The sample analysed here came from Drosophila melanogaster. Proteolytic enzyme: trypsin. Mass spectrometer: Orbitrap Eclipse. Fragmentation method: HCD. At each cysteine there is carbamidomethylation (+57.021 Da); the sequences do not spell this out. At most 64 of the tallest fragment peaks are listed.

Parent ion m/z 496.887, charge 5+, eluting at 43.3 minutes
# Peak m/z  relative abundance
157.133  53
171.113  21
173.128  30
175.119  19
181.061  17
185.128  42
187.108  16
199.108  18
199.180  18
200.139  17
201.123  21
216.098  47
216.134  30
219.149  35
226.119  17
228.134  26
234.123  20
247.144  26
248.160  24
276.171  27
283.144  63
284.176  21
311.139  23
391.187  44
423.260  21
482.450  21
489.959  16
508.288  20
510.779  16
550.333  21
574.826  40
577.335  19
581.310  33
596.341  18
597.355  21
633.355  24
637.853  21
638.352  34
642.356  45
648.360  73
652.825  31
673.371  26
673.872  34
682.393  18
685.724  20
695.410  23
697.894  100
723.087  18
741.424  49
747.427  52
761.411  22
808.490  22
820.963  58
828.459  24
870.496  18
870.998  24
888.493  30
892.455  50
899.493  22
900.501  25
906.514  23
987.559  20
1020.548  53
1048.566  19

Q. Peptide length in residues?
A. A total of 22 residues.

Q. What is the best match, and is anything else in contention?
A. VSQINKAVFVVFKKMQGSQLTK
Conf.: 99%

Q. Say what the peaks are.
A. 697.89 -> y12++ | 648.36 -> y11++ | 820.96 -> y14++ | 1020.55 -> y9 | 747.43 -> y13++ | 892.46 -> y8 | 741.42 -> b7 | 574.83 -> y10++ | 248.16 -> y2 | 871.00 -> y15++ iso1 | 633.36 -> y6 | 761.41 -> y7 | 987.56 -> b9 | 870.50 -> y15++ | 510.78 -> y9++ | 187.11 -> b2

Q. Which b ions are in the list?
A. b2, b7 and b9.

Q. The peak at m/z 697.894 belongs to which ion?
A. m/z 697.894 is labelled y12++, which refers to the last 12 residues (VFKKMQGSQLTK), charge 2+.

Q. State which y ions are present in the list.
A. y2, y6, y7, y8, y9, y10, y11, y12, y13, y14 and y15.